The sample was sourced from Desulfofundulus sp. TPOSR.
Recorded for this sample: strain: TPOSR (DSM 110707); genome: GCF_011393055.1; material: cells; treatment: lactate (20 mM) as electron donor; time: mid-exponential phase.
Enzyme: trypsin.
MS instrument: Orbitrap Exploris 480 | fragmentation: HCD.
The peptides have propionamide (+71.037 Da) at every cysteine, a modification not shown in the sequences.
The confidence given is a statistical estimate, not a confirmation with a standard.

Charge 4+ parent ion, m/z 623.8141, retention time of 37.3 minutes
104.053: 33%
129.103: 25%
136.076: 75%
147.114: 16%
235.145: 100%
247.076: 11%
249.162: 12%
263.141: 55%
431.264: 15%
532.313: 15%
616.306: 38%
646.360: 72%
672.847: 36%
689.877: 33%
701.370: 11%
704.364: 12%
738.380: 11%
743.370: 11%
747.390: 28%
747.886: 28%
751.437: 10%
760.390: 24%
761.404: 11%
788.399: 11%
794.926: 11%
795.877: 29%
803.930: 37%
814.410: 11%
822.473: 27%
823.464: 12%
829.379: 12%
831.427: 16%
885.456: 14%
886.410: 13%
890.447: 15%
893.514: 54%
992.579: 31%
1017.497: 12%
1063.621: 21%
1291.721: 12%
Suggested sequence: GGKSMEEKLAAEIMDAANNTGGAVK
Confidence in the match: fairly high, 90%
Other candidates: none close
Modifications: none
Formula: C102H174N30O38S2
Intensity explained: 38%
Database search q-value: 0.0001
Source protein: Small ribosomal subunit protein uS7 (rpsG, A0A1M6LYQ8)
Position in protein: 112-136
Observed mass: 2491.227 Da
Fragment assignments:
104.053: 33% imm(M)
129.103: 25% y1-H2O
136.076: 75% none
147.114: 16% y1
235.145: 100% none
247.076: 11% none
249.162: 12% none
263.141: 55% none
431.264: 15% y5
532.313: 15% y6
616.306: 38% b12²⁺
646.360: 72% y7
672.847: 36% b13²⁺
689.877: 33% none
701.370: 11% none
704.364: 12% none
738.380: 11% b14²⁺
743.370: 11% y8-NH3
747.390: 28% none
747.886: 28% none
751.437: 10% none
760.390: 24% y8
761.404: 11% none
788.399: 11% none
794.926: 11% none
795.877: 29% b15²⁺
803.930: 37% none
814.410: 11% y9-NH3
822.473: 27% none
823.464: 12% none
829.379: 12% b8-H2O
831.427: 16% y9
885.456: 14% y10-NH3
886.410: 13% none
890.447: 15% none
893.514: 54% none
992.579: 31% none
1017.497: 12% y11
1063.621: 21% none
1291.721: 12% none